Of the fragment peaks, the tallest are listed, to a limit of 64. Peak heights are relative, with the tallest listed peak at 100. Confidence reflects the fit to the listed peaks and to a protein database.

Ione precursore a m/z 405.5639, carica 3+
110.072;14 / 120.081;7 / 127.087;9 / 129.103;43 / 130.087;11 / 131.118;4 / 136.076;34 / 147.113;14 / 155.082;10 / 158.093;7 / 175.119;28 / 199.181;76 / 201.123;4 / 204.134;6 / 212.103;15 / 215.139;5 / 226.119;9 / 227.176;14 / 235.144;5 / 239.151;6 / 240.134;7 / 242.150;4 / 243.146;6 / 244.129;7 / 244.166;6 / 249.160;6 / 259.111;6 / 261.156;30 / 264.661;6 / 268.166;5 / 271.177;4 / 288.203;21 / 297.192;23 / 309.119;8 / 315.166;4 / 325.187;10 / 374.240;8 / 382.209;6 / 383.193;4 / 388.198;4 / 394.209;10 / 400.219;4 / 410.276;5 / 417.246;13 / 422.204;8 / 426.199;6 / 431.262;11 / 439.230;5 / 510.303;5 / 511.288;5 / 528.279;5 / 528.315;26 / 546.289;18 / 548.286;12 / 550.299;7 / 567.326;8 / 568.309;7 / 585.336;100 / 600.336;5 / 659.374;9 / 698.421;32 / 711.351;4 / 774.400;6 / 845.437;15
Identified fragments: 158.093 [y1-NH3], 175.119 [y1], 242.150 [b2], 271.177 [y2-NH3], 288.203 [y2], 400.219 [y3-NH3], 417.246 [y3], 528.279 [y4-H2O], 546.289 [y4], 659.374 [y5], 774.400 [y6], 845.437 [y7]
Candidates, best first:
1) LQKADIEEIR (very strong)
Calculated mass: 1213.6667 Da
Mass error: +2.6 ppm
Intensity explained: 16%
Cleavages seen: 8 of 9
Source protein: Nucleobindin-2 (Nucb2, P81117)
Neutral mass: 1213.670 Da
Order not shown by the fragments: L1-Q2
Likely co-fragmented peptide: ILGPGLNK [z=2] - 147.113 [y1], 227.176 [b2], 261.156 [y2], 374.240 [y3], 431.262 [y4], 528.315 [y5], 585.336 [y6], 698.421 [y7]

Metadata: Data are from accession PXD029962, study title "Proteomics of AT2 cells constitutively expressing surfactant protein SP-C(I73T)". Taxon: Mus musculus. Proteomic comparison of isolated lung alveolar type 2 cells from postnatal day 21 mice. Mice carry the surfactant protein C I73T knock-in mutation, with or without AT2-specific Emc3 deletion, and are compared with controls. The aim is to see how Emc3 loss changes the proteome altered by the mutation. Conditions of this sample: strain: C57BL/6J; material: isolated lung alveolar type 2 cells; genotype: wild type (WT/CreERT). Protein cleavage by trypsin. Run on Q Exactive HF, fragmented with HCD.